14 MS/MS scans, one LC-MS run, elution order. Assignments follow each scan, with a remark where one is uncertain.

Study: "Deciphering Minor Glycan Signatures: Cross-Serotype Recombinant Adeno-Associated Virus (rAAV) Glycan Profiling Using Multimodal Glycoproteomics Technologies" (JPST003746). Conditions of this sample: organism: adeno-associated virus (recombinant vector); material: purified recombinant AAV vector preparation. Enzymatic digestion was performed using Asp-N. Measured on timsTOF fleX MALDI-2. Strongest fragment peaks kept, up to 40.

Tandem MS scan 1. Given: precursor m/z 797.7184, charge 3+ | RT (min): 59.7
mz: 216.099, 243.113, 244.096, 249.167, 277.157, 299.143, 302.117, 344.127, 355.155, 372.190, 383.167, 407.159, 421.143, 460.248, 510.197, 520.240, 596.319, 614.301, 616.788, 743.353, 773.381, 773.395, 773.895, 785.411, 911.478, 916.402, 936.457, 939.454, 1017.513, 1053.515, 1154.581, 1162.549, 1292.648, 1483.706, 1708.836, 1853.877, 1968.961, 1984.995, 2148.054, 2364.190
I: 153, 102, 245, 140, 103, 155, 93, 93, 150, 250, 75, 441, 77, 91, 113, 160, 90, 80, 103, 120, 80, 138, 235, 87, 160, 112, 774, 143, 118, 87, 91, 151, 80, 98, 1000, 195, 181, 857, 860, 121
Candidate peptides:
1. DQYLYYLNRTQNQSGSAQNK: 90%
Annotated peaks: {"460.248": "y4", "1162.549": "y11", "773.395": "y14²⁺", "1708.836": "y15", "936.457": "y16²⁺", "1984.995": "y17", "2148.054": "y18", "244.096": "b2", "407.159": "b3", "520.240": "b4", "372.190": "y3-NH3", "916.402": "y9-NH3", "1853.877": "y16-H2O", "216.099": "a2", "277.157": "internal YL", "773.895": "y14²⁺ iso1"}

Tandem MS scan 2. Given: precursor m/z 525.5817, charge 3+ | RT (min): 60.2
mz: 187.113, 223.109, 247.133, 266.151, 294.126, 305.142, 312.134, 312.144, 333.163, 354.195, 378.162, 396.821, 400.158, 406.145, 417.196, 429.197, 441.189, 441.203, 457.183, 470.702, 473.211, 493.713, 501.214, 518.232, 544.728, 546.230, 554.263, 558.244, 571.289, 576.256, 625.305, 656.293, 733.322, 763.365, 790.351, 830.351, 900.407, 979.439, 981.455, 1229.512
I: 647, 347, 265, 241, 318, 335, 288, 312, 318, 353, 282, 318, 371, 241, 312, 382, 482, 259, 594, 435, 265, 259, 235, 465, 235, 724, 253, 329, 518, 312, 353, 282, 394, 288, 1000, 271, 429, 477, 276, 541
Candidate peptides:
1. DVPFHSSYAHSQSL: 60%
Annotated peaks: {"571.289": "y5", "979.439": "y9", "417.196": "y4-NH3", "554.263": "y5-NH3", "625.305": "y6-NH3", "493.713": "b9-H2O²⁺"}

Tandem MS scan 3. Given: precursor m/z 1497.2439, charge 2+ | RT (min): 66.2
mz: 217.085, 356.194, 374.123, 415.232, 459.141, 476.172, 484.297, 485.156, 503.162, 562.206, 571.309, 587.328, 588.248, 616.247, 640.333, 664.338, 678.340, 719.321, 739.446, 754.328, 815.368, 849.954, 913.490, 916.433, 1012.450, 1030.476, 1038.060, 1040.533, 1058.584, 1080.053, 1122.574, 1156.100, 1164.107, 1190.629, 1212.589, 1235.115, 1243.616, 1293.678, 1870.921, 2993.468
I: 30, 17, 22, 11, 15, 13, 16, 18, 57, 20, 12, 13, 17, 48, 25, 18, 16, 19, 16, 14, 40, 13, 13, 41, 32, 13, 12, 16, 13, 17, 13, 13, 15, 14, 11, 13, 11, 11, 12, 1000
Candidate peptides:
1. DEEEIKATNPVATERFGTVAVNLQSSST: 90%
Annotated peaks: {"374.123": "b3", "503.162": "b4", "616.247": "b5", "815.368": "b7", "916.433": "b8", "1030.476": "b9", "1080.053": "b20²⁺", "719.321": "y7-NH3", "485.156": "b4-H2O", "1012.450": "b9-H2O", "1870.921": "b17-NH3", "217.085": "a2"}

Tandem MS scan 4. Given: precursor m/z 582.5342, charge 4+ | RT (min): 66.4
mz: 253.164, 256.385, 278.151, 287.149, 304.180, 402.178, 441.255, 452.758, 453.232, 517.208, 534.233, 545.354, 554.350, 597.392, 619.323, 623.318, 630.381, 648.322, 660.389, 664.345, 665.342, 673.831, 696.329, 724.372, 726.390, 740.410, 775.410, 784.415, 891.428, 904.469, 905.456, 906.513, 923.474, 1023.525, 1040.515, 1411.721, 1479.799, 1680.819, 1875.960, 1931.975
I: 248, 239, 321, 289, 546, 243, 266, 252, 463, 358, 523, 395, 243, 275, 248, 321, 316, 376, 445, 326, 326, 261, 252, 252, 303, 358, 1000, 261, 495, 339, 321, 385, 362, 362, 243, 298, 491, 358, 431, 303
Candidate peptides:
1. DDFRIKFEM[Oxidation]EQNLRQGVDA: 60%
Annotated peaks: {"1680.819": "y14", "534.233": "b4", "775.410": "b6", "740.410": "y7-H2O", "1931.975": "y16-H2O", "1040.515": "y17-NH3²⁺", "517.208": "b4-NH3", "904.469": "b7-H2O", "905.456": "b7-NH3", "453.232": "b7-NH3²⁺", "441.255": "internal RQGV", "545.354": "internal FRIK"}

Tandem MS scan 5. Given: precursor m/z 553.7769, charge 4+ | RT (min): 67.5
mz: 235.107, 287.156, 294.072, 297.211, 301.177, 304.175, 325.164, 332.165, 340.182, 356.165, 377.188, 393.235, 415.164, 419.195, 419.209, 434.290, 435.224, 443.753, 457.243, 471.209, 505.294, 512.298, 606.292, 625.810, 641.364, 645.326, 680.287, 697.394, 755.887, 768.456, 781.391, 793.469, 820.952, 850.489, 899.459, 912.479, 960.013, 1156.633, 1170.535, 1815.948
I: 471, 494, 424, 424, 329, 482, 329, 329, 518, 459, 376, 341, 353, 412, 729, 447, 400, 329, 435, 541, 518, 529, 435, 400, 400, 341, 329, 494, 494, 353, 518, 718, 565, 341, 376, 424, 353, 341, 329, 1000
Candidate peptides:
1. DFRIKFEM[Oxidation]EQNLRQGVDA: 60%
Annotated peaks: {"645.326": "y6", "419.209": "b3", "235.107": "a2"}

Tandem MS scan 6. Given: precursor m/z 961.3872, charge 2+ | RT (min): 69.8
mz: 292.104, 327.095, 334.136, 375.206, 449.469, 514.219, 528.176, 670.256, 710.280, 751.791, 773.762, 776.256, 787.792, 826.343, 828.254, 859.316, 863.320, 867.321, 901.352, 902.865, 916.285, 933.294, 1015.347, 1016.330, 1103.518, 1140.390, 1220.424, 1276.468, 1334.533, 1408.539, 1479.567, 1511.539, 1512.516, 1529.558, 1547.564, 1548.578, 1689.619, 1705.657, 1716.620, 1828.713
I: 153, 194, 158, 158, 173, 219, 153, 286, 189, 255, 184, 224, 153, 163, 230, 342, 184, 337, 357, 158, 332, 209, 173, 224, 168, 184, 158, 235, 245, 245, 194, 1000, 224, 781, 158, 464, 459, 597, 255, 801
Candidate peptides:
1. DGVGNASGNWHC[+45.9877]DSTWLG: 60%
Annotated peaks: {"375.206": "y3", "1408.539": "y12", "1479.567": "y13", "514.219": "b6", "1547.564": "b15", "867.321": "b16²⁺", "1529.558": "b15-H2O", "1716.620": "b16-NH3", "1828.713": "b17-H2O"}

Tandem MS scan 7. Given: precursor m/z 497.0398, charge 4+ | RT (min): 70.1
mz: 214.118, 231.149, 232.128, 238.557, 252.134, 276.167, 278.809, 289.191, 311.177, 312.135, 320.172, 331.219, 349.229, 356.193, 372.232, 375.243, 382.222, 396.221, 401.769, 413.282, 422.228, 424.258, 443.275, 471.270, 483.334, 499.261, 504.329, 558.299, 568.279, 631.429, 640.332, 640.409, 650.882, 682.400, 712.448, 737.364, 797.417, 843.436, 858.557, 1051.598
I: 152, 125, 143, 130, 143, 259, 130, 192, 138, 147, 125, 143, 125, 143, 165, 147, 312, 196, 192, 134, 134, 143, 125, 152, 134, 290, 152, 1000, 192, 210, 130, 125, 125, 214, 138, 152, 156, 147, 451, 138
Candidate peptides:
1. DAVRGSPAANVGVKVFKKAA: 60%
Annotated peaks: {"289.191": "y3", "499.261": "b5", "568.279": "b6-H2O", "737.364": "b8-NH3", "471.270": "a5"}

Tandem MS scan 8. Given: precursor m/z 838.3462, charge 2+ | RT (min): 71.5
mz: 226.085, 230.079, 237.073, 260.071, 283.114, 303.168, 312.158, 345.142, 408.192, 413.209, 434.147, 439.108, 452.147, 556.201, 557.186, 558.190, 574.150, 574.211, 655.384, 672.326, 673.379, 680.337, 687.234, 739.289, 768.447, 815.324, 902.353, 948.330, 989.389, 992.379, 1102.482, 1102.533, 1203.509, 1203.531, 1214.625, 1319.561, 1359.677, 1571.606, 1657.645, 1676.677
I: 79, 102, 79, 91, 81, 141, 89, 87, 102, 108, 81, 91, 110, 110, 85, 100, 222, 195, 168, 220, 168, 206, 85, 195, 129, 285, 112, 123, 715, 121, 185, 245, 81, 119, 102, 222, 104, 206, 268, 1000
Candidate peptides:
1. DNQDTISSKLKEC[+45.9877]C[+45.9877]: 90%
Annotated peaks: {"574.150": "y4", "687.234": "y5", "815.324": "y6", "902.353": "y7", "989.389": "y8", "1102.482": "y9", "1203.531": "y10", "230.079": "b2", "574.211": "b5", "1102.533": "b10", "1359.677": "b12", "680.337": "b12²⁺", "556.201": "b5-H2O", "557.186": "b5-NH3", "303.168": "internal SSK", "345.142": "internal QDT"}

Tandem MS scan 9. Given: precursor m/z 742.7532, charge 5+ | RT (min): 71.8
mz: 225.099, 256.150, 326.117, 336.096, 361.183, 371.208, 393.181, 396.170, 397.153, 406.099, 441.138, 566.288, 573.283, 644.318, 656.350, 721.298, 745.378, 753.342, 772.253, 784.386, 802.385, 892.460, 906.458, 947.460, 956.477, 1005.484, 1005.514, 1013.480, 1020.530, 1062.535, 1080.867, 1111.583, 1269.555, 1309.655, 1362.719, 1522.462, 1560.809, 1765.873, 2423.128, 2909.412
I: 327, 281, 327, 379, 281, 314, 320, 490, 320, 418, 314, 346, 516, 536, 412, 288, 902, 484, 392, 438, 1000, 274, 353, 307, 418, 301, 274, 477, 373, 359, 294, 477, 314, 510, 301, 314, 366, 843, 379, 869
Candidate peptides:
1. DNNNSNFTWTGASKYNLNGRESIINPGTAMASHK: 60%
Annotated peaks: {"371.208": "y3", "573.283": "y5", "644.318": "y6", "745.378": "y7", "802.385": "y8", "1013.480": "y10", "1005.514": "y19²⁺", "784.386": "y8-H2O", "393.181": "y8-NH3²⁺", "1309.655": "y13-NH3", "1765.873": "y17-NH3", "441.138": "b4-NH3"}

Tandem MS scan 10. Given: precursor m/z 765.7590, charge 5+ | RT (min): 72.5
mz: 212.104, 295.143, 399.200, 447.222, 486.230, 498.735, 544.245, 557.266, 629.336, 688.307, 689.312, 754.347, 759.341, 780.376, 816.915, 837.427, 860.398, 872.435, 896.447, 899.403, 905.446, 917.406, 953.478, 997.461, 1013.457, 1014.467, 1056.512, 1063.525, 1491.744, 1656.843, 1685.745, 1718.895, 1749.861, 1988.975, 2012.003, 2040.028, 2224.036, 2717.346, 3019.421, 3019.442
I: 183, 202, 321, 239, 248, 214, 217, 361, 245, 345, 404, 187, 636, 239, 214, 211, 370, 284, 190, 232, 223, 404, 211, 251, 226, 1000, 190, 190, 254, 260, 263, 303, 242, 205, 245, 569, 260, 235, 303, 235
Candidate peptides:
1. DNNNSNFTWTGASKYNLNGRESIINPGTAMASHKD: 90%
Annotated peaks: {"399.200": "y3", "486.230": "y4", "557.266": "y5", "688.307": "y6", "759.341": "y7", "860.398": "y8", "917.406": "y9", "1014.467": "y10", "3019.442": "y28", "899.403": "y9-H2O", "498.735": "y10-H2O²⁺"}

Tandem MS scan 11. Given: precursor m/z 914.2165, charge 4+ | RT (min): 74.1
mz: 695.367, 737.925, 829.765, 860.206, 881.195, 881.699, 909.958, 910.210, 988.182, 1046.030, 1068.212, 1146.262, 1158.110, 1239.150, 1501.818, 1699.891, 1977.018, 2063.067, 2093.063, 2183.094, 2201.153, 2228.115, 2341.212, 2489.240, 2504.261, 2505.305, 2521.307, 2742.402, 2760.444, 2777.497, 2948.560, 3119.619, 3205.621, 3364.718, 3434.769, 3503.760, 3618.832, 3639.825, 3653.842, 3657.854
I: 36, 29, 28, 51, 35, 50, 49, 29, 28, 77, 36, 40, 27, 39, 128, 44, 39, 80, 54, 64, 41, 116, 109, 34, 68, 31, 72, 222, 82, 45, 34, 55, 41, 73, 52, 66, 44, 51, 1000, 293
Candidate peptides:
1. DRVITTSTRTWALPTYNNHLYKQISSASTGASN: 90%
Annotated peaks: {"1501.818": "b13", "1699.891": "b15", "1977.018": "b17", "1046.030": "b18²⁺", "2228.115": "b19", "2341.212": "b20", "2504.261": "b21", "2760.444": "b23", "3205.621": "b28", "3434.769": "b31", "3364.718": "y31-H2O", "2742.402": "b23-H2O", "3503.760": "b32-H2O", "909.958": "p-NH3⁴⁺", "3653.842": "p", "910.210": "p-NH3⁴⁺ iso1"}

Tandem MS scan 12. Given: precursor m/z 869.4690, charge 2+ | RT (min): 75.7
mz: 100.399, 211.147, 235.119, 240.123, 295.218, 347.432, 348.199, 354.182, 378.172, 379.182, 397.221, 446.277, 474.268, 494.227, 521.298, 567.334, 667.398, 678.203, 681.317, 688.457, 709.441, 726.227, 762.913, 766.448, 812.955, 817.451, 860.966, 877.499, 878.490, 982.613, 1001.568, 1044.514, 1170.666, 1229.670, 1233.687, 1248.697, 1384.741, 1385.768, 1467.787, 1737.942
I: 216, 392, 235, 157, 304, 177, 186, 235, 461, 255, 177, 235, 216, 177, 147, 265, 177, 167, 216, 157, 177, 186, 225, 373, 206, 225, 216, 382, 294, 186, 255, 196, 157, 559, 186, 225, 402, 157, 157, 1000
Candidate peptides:
1. DVYLQGPIWAKIPHT: 60%
Annotated peaks: {"354.182": "y3", "378.172": "b3", "1384.741": "b12", "474.268": "y8-H2O²⁺", "1229.670": "y11-H2O", "860.966": "p-NH3²⁺", "1737.942": "p", "397.221": "internal PIW", "709.441": "internal PIWAKI"}

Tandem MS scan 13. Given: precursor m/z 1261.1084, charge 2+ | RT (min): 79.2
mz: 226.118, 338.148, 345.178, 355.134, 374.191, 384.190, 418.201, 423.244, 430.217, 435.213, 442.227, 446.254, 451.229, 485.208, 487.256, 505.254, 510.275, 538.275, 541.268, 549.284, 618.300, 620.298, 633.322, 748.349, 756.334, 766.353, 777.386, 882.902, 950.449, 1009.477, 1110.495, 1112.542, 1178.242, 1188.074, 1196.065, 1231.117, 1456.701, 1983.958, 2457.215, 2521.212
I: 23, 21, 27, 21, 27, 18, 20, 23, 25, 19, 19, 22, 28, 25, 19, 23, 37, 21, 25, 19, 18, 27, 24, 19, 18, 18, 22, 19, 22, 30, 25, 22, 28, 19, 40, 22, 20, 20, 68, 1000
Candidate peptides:
1. DKFFPMSGVM[Oxidation]IFGKESAGASNTAL: 60%
Annotated peaks: {"505.254": "y5", "633.322": "y7", "1983.958": "y20", "538.275": "b4", "766.353": "b6", "1009.477": "b9", "487.256": "y5-H2O", "226.118": "b2-H2O", "618.300": "b5-NH3", "748.349": "b6-H2O", "2521.212": "p"}

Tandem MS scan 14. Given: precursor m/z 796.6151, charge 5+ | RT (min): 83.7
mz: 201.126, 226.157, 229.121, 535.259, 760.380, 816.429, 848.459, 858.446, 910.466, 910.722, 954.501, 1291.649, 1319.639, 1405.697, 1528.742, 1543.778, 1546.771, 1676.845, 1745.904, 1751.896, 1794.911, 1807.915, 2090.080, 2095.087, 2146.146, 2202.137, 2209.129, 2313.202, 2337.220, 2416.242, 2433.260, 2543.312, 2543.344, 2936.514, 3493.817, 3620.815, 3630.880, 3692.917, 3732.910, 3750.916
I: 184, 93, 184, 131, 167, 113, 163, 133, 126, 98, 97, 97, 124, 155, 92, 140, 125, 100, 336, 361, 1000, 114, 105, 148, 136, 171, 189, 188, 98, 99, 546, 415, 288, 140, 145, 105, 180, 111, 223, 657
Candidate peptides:
1. DLLFSRGSPAGMSVQPKNWLPGPC[+45.9877]YRQQRVSKTKT: 90%
Annotated peaks: {"1543.778": "y12", "1794.911": "y15", "954.501": "y16²⁺", "2433.260": "y20", "1745.904": "y31²⁺", "3750.916": "y33", "229.121": "b2", "1319.639": "b13", "1546.771": "b15", "1751.896": "b31²⁺", "3630.880": "b32", "2416.242": "y20-NH3", "2543.312": "y21-H2O", "3620.815": "y32-NH3", "3732.910": "y33-H2O", "858.446": "b8-H2O", "1528.742": "b15-H2O", "201.126": "a2", "1291.649": "a13", "226.157": "internal PK"}